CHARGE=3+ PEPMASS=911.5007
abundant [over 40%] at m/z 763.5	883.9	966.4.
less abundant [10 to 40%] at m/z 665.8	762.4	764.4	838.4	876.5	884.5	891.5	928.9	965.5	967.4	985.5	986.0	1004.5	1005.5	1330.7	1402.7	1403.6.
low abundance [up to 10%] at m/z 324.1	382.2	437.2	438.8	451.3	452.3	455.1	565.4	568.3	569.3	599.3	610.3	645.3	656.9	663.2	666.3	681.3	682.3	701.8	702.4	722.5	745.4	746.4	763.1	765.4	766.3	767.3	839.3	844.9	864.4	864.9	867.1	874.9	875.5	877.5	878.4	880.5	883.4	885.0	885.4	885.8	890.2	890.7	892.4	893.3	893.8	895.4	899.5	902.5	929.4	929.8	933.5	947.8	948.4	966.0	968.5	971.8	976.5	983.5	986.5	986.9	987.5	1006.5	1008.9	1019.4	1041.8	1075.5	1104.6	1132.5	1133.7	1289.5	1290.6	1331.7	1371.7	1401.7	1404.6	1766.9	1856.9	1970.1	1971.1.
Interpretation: [+304.2071]-FM[+15.9949]PAAQPPELPEVELPTNK[+304.2071], 99%
Intensity explained: 66% | Bonds covered: 13 of 18 | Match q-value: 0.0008 | Protein: Vitamin D-binding protein (GC, F6WR51) | Protein's organism: Macaca mulatta | Neutral mass: 2731.480 Da | Residues the ladder does not order: F1-M2, P3-A4, P7-E9, P11-E12
Interpreted peaks: y4^2+ 382.2; y5^2+ 438.8; y1 451.3; y2 565.4; b2 599.3; y9^2+ 665.8; y3 666.3; b10^2+ 701.8; y10^2+ 722.5; y4-H2O 745.4; y4-NH3 746.4; y4 763.5; y4 isotope 764.4; b4 767.3; b5 838.4; b5 isotope 839.3; b13^2+ 864.4; y13-H2O^2+ 874.9; y5 876.5; y5 isotope 877.5; y13^2+ 883.9; b14^2+ 928.9; y14^2+ 947.8; b6-H2O 948.4; b6 966.4; b6 isotope 967.4; b15^2+ 985.5; y6 1005.5; y6 isotope 1006.5; y7 1104.6; b9 1289.5; b9 isotope 1290.6; y9 1330.7; y9 isotope 1331.7; b10 1402.7; b10 isotope 1403.6; b14 1856.9

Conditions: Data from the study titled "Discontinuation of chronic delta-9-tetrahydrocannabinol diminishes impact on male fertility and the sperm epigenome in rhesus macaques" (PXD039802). Sample: Macaca mulatta. Sample conditions: run type: fraction series; material: seminal fluid; mixed conditions: pre-THC, moderate THC, heavy THC and post-discontinuation samples plus pooled reference. Protease for the digest: trypsin. The data come from Orbitrap Fusion. Expect fragment mass errors of up to 0.5 m/z.